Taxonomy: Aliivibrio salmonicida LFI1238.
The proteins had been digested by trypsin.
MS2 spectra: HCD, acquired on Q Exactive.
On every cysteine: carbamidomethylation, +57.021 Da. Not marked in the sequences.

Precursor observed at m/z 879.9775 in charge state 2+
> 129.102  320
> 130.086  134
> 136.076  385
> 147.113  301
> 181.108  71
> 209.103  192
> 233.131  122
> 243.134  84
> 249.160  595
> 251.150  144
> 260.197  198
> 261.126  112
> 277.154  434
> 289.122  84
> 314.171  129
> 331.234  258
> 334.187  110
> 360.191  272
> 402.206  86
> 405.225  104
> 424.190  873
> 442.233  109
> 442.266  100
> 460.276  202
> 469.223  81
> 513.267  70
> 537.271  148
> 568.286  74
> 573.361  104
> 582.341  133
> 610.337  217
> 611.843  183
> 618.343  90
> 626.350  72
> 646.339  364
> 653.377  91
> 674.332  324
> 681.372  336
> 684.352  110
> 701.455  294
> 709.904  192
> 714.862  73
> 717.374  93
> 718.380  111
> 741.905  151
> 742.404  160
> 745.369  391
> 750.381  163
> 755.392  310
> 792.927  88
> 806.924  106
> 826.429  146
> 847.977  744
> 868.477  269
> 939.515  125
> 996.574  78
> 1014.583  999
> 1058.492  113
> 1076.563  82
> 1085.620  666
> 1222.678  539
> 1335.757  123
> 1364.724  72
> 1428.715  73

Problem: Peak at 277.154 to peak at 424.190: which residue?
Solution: With a residue mass of 147.035, methionine (M) with oxidation matches the gap of 147.036.

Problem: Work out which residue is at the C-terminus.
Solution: Lysine (K)

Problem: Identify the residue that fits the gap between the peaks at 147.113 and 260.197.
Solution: A difference of 113.084 is observed; it matches leucine or isoleucine (L/I), residue mass 113.084.

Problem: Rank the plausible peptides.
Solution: YIM(+15.99)LHAPTDKLEAIK, near certain, 99%

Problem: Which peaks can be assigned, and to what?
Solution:
129.102 → y1-H2O
130.086 → y1-NH3
136.076 → imm. Y
147.113 → y1
181.108 → HA-CO internal
209.103 → HA internal
233.131 → IM(+15.99)-CO internal
243.134 → LE internal
249.160 → a2
251.150 → LH internal
260.197 → y2
261.126 → IM(+15.99) internal
277.154 → b2
314.171 → LEA internal
331.234 → y3
360.191 → b3-CH4SO
424.190 → b3
442.266 → y4-H2O
460.276 → y4
469.223 → M(+15.99)LHA internal
537.271 → b4
573.361 → y5
610.337 → b5-CH4SO
611.843 → y11 2+
646.339 → a5
674.332 → b5
681.372 → b6-CH4SO
684.352 → PTDKLE internal
701.455 → y6
709.904 → y13-CH4SO 2+
714.862 → b12 2+
717.374 → a6
741.905 → y13 2+
742.404 → y13 2+ M+1
745.369 → b6
750.381 → b13 2+
806.924 → b14 2+
847.977 → prec-CH4SO 2+
996.574 → y9-H2O
1014.583 → y9
1058.492 → b9
1085.620 → y10
1222.678 → y11
1335.757 → y12
1364.724 → b12-CH4SO
1428.715 → b12